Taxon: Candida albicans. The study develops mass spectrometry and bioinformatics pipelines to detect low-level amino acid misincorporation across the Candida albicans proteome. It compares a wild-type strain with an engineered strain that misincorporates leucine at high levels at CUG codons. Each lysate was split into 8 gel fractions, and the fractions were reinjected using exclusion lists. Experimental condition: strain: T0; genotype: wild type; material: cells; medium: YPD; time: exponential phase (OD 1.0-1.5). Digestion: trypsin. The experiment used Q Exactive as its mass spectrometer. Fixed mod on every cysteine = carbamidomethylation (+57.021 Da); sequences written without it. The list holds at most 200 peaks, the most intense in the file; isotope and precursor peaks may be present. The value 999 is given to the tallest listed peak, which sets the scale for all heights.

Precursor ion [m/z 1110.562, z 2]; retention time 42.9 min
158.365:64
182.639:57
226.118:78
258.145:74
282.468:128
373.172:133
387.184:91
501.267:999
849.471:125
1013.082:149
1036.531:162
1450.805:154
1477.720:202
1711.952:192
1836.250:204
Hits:
1. VSDAIKEYGNSINNTIPQEK (60%)
2. something else (40%)
Matched peaks:
m/z 226.12: internal PQ
m/z 258.15: y2-H2O
m/z 373.17: b4
m/z 387.18: y3-NH3
m/z 501.27: y4
m/z 1477.72: y13